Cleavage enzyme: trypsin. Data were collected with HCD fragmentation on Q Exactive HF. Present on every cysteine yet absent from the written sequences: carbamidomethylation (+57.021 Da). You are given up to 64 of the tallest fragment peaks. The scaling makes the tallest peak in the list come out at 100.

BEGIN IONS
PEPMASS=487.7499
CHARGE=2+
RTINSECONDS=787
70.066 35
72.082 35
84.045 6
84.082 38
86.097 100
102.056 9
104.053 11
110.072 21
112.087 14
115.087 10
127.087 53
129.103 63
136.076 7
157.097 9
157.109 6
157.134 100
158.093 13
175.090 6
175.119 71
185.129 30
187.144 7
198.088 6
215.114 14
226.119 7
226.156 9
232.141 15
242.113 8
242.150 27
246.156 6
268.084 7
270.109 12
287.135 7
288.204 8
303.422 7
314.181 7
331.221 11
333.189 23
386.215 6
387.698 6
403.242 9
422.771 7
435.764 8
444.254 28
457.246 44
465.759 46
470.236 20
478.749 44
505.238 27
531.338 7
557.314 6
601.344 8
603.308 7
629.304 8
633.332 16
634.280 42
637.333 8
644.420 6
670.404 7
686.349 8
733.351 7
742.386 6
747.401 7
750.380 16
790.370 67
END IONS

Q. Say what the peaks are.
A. 175.119 is y1 +R, 246.156 is y2 +A, 333.189 is y3 +S, 505.238 is y5 +GD, 634.280 is y6 +E, 733.351 is y7 +V, 790.370 is y8 +G, 185.129 is b2 +AI, 242.150 is b3 +G, 157.109 is y1-H2O, 158.093 is y1-NH3, 157.134 is a2, 478.749 is parent-H2O++, 129.103 is internal GV-CO, 157.097 is internal GV, 72.082 is immonium V, 84.045 is immonium E-H2O, 86.097 is immonium L/I, 102.056 is immonium E, 112.087 is immonium R-NH3

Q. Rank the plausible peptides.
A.
#1 AIGVEGDSAR - 99%

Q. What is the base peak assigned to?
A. Identity of m/z 157.134: a2 - the first 2 residues (AI), charge 1+, minus CO.